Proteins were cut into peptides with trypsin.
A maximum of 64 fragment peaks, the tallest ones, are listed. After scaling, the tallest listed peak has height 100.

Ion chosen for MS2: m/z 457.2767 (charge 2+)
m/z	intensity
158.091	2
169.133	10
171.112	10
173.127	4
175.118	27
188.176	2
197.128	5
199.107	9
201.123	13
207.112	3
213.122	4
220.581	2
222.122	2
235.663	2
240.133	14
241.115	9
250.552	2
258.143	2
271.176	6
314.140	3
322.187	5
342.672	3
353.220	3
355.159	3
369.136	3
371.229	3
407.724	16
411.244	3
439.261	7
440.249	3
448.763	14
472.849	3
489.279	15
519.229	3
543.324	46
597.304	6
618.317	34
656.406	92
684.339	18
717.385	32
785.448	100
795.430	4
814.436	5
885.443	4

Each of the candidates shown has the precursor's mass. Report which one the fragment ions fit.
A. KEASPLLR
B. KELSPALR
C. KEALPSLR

Option B, KELSPALR. Match counts for b and y ions: 4 for A, 6 for B and 4 for C.

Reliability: very strong, 99%
Annotated peaks: 158.091: y1-NH3; 173.127: int(LS-CO); 175.118: y1; 201.123: int(LS); 240.133: b2-H2O; 241.115: b2-NH3; 258.143: b2; 271.176: y2-NH3; 353.220: b3-H2O; 371.229: b3; 439.261: y4-NH3; 440.249: b4-H2O; 448.763: p-NH3++; 543.324: y5; 656.406: y6; 785.448: y7
Probably co-isolated: TPVENSLR (2+), giving 199.107: b2; 489.279: y4; 618.317: y5; 717.385: y6; 814.436: y7